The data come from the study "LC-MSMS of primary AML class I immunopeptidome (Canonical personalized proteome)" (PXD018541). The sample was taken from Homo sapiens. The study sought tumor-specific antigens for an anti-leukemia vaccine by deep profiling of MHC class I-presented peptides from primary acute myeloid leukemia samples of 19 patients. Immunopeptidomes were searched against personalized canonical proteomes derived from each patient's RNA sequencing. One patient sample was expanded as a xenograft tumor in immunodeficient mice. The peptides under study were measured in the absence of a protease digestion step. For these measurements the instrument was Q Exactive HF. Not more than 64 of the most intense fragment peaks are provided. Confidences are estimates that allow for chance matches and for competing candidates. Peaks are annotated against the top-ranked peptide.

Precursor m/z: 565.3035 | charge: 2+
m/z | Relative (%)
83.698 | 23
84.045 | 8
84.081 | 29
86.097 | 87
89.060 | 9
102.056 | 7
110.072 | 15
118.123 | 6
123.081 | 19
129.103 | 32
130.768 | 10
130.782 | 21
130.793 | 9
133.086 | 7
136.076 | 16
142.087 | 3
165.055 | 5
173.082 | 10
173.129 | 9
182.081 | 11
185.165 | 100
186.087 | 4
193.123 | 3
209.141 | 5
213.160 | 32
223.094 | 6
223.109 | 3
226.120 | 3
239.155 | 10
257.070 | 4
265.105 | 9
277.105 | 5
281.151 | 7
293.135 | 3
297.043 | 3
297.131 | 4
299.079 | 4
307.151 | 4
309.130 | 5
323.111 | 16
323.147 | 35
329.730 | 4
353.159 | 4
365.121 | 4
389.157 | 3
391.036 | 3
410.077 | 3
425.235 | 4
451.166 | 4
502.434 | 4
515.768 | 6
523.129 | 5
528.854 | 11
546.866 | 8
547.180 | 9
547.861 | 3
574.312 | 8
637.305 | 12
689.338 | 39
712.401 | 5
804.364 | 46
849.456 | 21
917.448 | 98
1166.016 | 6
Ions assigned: 182.081 y(1), 281.151 y(2), 574.312 y(4), 689.338 y(5), 804.364 y(6), 917.448 y(7), 515.768 y(8)++, 213.160 b(2), 712.401 b(6), 849.456 b(7), 425.235 b(7)++, 185.165 a(2), 86.097 imm. L/I, 110.072 imm. H, 136.076 imm. Y
Peptide matches:
- VIIDDRHVY: confident, 99%
Elemental formula: C51H80N14O15
Precursor error: -0.3 ppm
Explained intensity: 54%
Bond coverage: 8 of 8
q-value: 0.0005
Taxon: Homo sapiens